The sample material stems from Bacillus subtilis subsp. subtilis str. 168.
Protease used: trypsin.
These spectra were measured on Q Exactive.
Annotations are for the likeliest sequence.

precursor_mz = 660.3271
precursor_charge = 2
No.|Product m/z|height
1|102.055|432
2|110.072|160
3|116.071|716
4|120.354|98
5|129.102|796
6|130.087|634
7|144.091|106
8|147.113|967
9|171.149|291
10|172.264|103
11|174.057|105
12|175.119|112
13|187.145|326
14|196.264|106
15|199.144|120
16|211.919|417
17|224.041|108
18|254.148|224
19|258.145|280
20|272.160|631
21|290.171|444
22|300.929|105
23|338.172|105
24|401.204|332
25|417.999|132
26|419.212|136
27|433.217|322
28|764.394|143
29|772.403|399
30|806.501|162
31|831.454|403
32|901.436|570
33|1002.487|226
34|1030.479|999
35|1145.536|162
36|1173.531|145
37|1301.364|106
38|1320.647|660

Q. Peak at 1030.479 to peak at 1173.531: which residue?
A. Taking the difference yields 143.052, in agreement with glutamate (E) with methylation, residue mass 143.058.

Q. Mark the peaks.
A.
ion	m/z
y1	147.113
y2	290.171
y3	419.212
b3	433.217
b6	772.403
b7	901.436
b8	1030.479
b9	1173.531
y1-18	129.102
y1-17	130.087
y2-18	272.160
y3-18	401.204
y9-18	1145.536
a8	1002.487
imm(E)	102.055

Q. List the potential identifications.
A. RFEPELEEE(me)K, probability 90%